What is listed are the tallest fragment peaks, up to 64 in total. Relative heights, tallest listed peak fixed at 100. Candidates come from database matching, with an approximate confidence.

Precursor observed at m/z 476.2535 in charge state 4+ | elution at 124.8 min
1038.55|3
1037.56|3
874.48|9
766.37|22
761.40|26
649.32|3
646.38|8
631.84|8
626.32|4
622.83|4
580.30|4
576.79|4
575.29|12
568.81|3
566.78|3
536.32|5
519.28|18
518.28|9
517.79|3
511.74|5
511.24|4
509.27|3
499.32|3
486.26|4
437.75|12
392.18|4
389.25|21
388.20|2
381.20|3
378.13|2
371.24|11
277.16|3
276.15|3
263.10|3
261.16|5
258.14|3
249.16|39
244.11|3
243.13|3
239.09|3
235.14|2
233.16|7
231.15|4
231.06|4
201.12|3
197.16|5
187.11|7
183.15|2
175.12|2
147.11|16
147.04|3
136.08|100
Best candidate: KFLFDDVYLDKEIEK (confidence 99%)
Mass error: +1.4 ppm
Intensity explained: 79%
Cleavages seen: 11 of 14
Source protein: Nucleoporin NUP145 (NUP145, P49687)
Residues: 788-802
Taxon: Saccharomyces cerevisiae
Measured neutral mass: 1900.985 Da
Order not fixed by the main ion series: K1-L3, E12-I13
Peak assignments: y1 (147.11) | y2 (276.15) | y4 (518.28) | y5 (646.38) | y6 (761.40) | y6++ (381.20) | y7 (874.48) | y7++ (437.75) | y8 (1037.56) | y8++ (519.28) | y9++ (568.81) | y10++ (626.32) | b3 (389.25) | b4 (536.32) | b6 (766.37) | y2-H2O (258.14) | b3-H2O (371.24) | int(DD) (231.06) | int(FL-CO) (233.16) | int(EI) (243.13) | int(YL-CO) (249.16) | int(FL) (261.16) | int(FD) (263.10) | int(YL) (277.16) | int(FDD) (378.13) | int(YLD) (392.18) | int(LDKE) (486.26) | imm. Y (136.08)

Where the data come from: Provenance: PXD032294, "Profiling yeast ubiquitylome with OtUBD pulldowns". This one is from Saccharomyces cerevisiae. Recorded for this sample: material: whole cell lysate, affinity pulldown eluate; medium: YPD; time: mid-exponential phase. The peptides result from digestion with trypsin. The instrument used was Q Exactive.